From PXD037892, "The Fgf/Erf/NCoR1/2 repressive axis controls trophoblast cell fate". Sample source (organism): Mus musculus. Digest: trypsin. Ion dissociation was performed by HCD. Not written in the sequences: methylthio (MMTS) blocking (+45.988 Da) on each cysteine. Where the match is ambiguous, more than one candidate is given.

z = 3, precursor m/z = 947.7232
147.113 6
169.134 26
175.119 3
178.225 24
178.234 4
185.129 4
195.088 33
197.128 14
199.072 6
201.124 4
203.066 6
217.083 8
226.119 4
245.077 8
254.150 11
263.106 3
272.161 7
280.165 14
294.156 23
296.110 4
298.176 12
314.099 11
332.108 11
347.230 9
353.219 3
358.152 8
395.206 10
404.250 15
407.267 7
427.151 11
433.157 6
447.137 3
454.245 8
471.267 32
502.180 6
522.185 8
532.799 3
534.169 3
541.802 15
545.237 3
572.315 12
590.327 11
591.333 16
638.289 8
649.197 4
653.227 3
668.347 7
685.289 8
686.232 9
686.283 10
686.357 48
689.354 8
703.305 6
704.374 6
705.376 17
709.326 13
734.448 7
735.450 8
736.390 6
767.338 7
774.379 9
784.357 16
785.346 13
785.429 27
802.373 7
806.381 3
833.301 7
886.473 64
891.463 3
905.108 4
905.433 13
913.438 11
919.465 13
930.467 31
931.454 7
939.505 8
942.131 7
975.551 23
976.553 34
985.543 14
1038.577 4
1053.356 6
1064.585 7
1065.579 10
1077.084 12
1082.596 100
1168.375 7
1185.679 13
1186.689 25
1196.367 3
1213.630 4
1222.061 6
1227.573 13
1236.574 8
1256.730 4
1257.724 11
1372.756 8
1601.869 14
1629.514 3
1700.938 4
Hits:
1. DSETSSEDDSDSEDEMPVTVNTPQAR	confident
Molecular formula: C110H173N31O55S; Mass error: +2.2 ppm; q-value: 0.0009; Source protein: Treacle protein (Tcof1, O08784); Position in protein: 343-368; Precursor neutral mass: 2840.148 Da
Fragment matches: 175.12: y(1), 203.07: b(2), 280.17: int(PVT-H2O), 298.18: int(PVT), 314.10: b(3)-H2O, 332.11: b(3), 433.16: b(4), 447.14: int(SEDD), 454.25: y(4)-NH3, 471.27: y(4), 502.18: b(5)-H2O, 532.80: y(10)-H2O++, 541.80: y(10)++, 572.32: y(5), 668.35: y(6)-H2O, 686.36: y(6), 785.43: y(7), 886.47: y(8), 985.54: y(9), 1053.36: b(10), 1064.59: y(10)-H2O, 1065.58: y(10)-NH3, 1082.60: y(10), 1168.38: b(11), 1213.63: y(11)
Another precursor seems to contribute: GHVTQDAPIPGSPLYTIK (2+), giving 147.11: y(1), 195.09: b(2), 294.16: b(3), 395.21: b(4), 638.29: b(6), 709.33: b(7), 734.45: y(6), 806.38: b(8), 919.47: b(9), 975.55: y(9), 1256.73: y(12)